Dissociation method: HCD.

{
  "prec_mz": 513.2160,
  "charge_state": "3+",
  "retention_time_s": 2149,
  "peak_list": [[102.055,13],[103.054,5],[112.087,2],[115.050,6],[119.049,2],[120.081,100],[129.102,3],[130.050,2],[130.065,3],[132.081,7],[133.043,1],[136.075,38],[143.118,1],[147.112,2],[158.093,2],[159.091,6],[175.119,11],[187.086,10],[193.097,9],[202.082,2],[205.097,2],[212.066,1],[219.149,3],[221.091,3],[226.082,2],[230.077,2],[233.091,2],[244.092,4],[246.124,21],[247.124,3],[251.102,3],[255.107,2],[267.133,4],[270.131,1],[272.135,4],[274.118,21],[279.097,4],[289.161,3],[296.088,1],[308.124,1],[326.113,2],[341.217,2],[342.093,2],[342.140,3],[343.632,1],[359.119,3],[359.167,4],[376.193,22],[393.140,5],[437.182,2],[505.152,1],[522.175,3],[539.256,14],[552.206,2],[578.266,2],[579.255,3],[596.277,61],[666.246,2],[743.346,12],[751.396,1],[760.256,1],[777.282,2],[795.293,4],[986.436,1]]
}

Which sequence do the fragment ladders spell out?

The precursor ion at m/z 513.2160 carries charge 3+, so its neutral mass is 1536.626 Da.

The y ladder begins at 19.018 (water plus a proton) and is read from the C-terminus:
y1 175.119: +156.101 = R
y2 289.161: +114.042 = N
y3 376.193: +87.032 = S
y4 539.256: +163.063 = Y
y5 596.277: +57.021 = G
y6 743.346: +147.069 = F
y8 986.436: +243.090 = maybe D + Q, or E + N, or G + W; order not shown
Difference between MH+ and the last y ion: 551.20 = a gap, left open

With a proton (1.007) as the starting point, the b ladder from the N-terminus reads:
b2 274.118: +273.111 = maybe C(+57.02) + L/I, or S + W; order not shown
b3 437.182: +163.064 = Y
b4 552.206: +115.024 = D
b5 666.246: +114.040 = N
b6 795.293: +129.047 = E

What the steps support is (273.111 Da)YDNEFGYSNR; they leave the rest open.

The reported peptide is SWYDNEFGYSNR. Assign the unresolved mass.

- SW: calculated 273.111, observed 273.111
Its calculated mass is 1536.627 Da, and the precursor gives 1536.626.

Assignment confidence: 99%
What each peak is:
imm. E: 102.055
imm. R-NH3: 112.087
imm. F: 120.081
imm. Y: 136.075
y1-NH3: 158.093
imm. W: 159.091
y1: 175.119
internal GY-CO: 193.097
internal SN: 202.082
internal FG: 205.097
internal GY: 221.091
internal NE-H2O: 226.082
internal DN: 230.077
internal YS-H2O: 233.091
internal NE: 244.092
a2: 246.124
internal YS: 251.102
y4 2+: 270.131
y2-NH3: 272.135
b2: 274.118
internal YD: 279.097
y2: 289.161
internal GYS: 308.124
internal DNE: 359.119
y3-NH3: 359.167
y3: 376.193
internal YDN: 393.140
b3: 437.182
y4: 539.256
b4: 552.206
y5-H2O: 578.266
y5-NH3: 579.255
y5: 596.277
b5: 666.246
y6: 743.346
b6-H2O: 777.282
b6: 795.293
y8: 986.436